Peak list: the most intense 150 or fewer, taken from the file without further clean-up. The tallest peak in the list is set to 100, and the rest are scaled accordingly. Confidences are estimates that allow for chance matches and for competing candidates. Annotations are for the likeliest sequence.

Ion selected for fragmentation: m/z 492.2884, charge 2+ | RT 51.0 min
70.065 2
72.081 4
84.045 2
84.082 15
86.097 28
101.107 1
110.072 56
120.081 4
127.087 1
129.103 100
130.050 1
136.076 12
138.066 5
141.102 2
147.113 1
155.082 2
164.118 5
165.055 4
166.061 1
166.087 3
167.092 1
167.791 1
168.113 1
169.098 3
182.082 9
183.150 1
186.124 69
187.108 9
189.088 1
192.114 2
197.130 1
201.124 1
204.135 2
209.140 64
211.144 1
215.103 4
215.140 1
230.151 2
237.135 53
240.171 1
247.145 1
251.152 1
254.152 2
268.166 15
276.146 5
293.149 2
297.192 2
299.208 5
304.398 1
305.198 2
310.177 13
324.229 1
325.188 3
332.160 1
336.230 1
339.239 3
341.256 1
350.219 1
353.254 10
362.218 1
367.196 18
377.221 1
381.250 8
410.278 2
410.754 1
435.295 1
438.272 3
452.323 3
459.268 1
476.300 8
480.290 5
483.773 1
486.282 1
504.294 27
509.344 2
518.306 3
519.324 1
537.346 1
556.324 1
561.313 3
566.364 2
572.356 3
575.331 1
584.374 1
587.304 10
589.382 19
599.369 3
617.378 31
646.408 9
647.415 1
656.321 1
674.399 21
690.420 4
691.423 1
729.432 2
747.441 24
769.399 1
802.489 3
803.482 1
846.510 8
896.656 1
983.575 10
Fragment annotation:
P immonium	70.065
V immonium	72.081
K-NH3 immonium	84.082
L/I immonium	86.097
K immonium	101.107
H immonium	110.072
internal GP-CO	127.087
Y immonium	136.076
internal GP	155.082
y1	182.082
internal PL-CO	183.150
internal GK	186.124
a2	209.140
internal PL	211.144
b2	237.135
internal VGP	254.152
internal GPL	268.166
b3-H2O	276.146
y2-NH3	293.149
internal IGK	299.208
y2	310.177
internal PLI	324.229
y3	367.196
internal GPLI	381.250
a5	476.300
precursor-NH3^2	483.773
b5-H2O	486.282
b5	504.294
internal PLIGK	509.344
a6	589.382
b6-H2O	599.369
b6	617.378
a7	646.408
a7+i	647.415
b7	674.399
y6	690.420
y6+i	691.423
y7	747.441
b8	802.489
y8	846.510
precursor	983.575
Likeliest peptide: HVGPLIGKY
Match confidence: 99%
Next best: none found
Modifications: none | Mass error: +2.3 ppm | Explained intensity: 71% | Bond coverage: 7 of 8 | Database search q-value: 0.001 | Protein: Neuropilin-2 (NRP2, O60462) | Residues: 221-229 | Species: Homo sapiens | Order not fixed by the main ion series: P4-L5

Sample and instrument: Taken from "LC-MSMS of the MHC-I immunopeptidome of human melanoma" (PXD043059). The sample was obtained from Homo sapiens. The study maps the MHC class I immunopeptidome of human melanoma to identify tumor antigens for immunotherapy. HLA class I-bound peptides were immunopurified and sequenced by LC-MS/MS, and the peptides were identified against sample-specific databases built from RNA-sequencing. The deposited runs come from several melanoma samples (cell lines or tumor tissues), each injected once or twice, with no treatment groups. Sample conditions: extract: MHC class I immunoprecipitated peptides. These peptides were analyzed without prior protease digestion. The instrument was orbitrap.